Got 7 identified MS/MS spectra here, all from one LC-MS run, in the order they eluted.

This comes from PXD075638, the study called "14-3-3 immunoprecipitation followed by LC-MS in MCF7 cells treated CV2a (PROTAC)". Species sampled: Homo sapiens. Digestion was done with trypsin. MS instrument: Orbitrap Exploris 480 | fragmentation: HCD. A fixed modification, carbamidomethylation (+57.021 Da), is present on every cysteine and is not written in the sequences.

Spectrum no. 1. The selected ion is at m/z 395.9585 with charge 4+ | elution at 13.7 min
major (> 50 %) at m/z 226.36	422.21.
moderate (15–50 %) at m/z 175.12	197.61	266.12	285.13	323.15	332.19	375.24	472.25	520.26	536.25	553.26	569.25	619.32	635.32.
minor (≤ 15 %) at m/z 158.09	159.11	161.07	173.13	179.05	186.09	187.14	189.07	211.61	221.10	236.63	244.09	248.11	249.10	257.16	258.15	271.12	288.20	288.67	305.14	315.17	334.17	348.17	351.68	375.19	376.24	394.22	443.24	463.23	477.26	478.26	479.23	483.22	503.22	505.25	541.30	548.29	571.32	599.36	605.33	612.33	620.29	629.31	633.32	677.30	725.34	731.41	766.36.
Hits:
  QHVNDQKDQLSLR (0.90)
Annotated peaks:
158.09	y1-NH3
175.12	y1
248.11	b2-H2O
249.10	b2-NH3
266.12	b2
288.20	y2
348.17	b3-NH3
375.24	y3
479.23	b4
483.22	b8²⁺
599.36	y5-NH3
731.41	y6

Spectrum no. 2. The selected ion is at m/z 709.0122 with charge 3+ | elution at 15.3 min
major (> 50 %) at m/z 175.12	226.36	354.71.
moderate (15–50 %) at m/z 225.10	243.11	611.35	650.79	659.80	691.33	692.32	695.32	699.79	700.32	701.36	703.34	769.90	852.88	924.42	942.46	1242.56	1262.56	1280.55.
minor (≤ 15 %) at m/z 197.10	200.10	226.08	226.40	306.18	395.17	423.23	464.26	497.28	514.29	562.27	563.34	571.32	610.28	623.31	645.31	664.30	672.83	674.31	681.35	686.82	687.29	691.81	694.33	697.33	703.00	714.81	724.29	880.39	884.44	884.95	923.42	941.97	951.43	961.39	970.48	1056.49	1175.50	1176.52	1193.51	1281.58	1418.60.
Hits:
  NQDTQHGVANGASHPPPLER (0.99)
Annotated peaks:
175.12	y1
225.10	b2-H2O
226.08	b2-NH3
243.11	b2
306.18	y5²⁺
354.71	y6²⁺
423.23	y7²⁺
497.28	y4-NH3
514.29	y4
611.35	y5
623.31	y12²⁺
701.36	y14²⁺
703.00	prec-H2O³⁺
703.34	prec-NH3³⁺
724.29	b6
769.90	y15²⁺
880.39	b8
884.44	y17²⁺
941.97	y18²⁺
942.46	y18²⁺ M+1
951.43	b9
1175.50	b12-H2O
1176.52	b12-NH3
1193.51	b12
1262.56	b13-H2O
1280.55	b13

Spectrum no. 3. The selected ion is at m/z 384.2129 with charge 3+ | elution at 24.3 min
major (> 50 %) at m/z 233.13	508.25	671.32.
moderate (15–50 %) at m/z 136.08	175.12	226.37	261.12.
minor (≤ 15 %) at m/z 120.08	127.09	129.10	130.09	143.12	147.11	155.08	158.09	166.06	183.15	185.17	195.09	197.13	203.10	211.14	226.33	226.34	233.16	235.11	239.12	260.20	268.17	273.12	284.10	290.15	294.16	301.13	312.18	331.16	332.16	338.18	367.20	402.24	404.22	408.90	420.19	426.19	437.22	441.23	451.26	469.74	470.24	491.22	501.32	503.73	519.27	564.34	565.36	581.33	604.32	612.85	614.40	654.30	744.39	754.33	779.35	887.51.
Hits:
  IVGHYASYIK (0.90)
Annotated peaks:
129.10	y1-H2O
130.09	y1-NH3
136.08	Y immonium
147.11	y1
185.17	a2
260.20	y2
437.22	b8-H2O²⁺
441.23	y7²⁺
469.74	y8²⁺
519.27	y9²⁺
581.33	y5
744.39	y6

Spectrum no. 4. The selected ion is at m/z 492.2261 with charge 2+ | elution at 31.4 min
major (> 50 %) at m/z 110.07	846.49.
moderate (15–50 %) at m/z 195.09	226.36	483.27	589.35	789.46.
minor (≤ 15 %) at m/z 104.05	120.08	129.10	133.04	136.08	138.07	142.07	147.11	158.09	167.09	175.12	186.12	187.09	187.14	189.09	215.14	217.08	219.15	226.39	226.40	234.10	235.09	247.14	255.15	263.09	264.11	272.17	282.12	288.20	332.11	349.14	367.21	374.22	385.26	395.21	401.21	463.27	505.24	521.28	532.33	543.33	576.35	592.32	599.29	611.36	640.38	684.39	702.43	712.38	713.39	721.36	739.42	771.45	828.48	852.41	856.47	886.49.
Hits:
  MMEAFAQR (0.90)
Annotated peaks:
104.05	M immonium
120.08	F immonium
158.09	y1-NH3
175.12	y1
235.09	a2
263.09	b2
374.22	y3
521.28	y4
592.32	y5
721.36	y6
852.41	y7
Probable co-eluting peptide: HGSLGFLPR/2 at m/z 492.27, with b2 195.09, y2 272.17, b3 282.12, y3 385.26, b4 395.21, y4 532.33, y5 589.35, b6 599.29, y6 702.43, b7 712.38, y7 789.46, y8 846.49

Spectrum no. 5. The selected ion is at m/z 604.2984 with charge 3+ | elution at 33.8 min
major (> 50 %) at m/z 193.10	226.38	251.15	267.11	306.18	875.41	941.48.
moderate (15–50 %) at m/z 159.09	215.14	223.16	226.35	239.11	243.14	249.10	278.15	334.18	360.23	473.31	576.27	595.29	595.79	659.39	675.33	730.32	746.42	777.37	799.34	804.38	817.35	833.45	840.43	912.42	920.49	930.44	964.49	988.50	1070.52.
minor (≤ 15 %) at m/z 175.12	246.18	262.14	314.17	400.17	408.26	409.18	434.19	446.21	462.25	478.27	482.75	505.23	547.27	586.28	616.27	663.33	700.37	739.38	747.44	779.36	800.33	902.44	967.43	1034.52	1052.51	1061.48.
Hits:
  HLPNSNNNSSSWLNVK (0.99)
Annotated peaks:
159.09	W immonium
223.16	a2
246.18	y2
251.15	b2
360.23	y3
446.21	b8²⁺
462.25	b4
473.31	y4
659.39	y5
663.33	b6
675.33	y12²⁺
746.42	y6
777.37	b7
833.45	y7
920.49	y8
1034.52	y9

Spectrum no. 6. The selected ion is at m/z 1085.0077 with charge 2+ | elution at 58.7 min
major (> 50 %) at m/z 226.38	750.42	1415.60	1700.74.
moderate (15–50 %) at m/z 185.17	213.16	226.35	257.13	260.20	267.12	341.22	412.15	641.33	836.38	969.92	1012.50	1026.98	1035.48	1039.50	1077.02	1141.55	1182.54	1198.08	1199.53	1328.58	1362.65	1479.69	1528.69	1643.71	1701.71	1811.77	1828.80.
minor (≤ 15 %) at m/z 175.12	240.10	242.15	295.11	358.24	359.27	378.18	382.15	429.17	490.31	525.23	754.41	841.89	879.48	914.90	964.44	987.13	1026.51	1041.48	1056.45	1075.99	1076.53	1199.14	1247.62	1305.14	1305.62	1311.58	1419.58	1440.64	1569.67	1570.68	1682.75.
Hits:
  VLQQGDISECCEPYMVLK (0.99)
Annotated peaks:
185.17	a2
213.16	b2
242.15	LQ internal
257.13	QQ internal
260.20	y2
267.12	YM-CO internal
295.11	YM internal
341.22	b3
359.27	y3
429.17	QQGD internal
490.31	y4
641.33	b6
750.42	y6
754.41	b7
914.90	y15²⁺
969.92	y16-H2O²⁺
1039.50	y8
1199.53	y9
1328.58	y10
1415.60	y11
1419.58	b12
1528.69	y12
1643.71	y13
1700.74	y14
1811.77	y15-NH3
1828.80	y15

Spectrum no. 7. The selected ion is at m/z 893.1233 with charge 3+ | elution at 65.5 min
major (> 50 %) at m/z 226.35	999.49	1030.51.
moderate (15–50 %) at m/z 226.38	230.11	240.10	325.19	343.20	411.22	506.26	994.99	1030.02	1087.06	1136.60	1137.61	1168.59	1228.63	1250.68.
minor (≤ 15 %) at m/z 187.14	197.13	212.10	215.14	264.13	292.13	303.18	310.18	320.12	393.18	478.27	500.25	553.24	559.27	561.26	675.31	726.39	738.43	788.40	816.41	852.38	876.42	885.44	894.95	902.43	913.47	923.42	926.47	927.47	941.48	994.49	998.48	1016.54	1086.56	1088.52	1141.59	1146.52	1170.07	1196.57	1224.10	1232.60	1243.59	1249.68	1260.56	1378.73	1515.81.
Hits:
  ITQYIAGANCAHQLPIAEAMLTYK (0.90)
Annotated peaks:
187.14	a2
197.13	b2-H2O
215.14	b2
310.18	y2
325.19	b3-H2O
343.20	b3
393.18	TQY internal
411.22	y3
478.27	a4
506.26	b4
726.39	y6
926.47	y8
927.47	y8 M+1
994.49	y18²⁺
1030.02	y19²⁺
1086.56	y20²⁺
1136.60	y10
1137.61	y10 M+1
1146.52	b11-NH3
1249.68	y11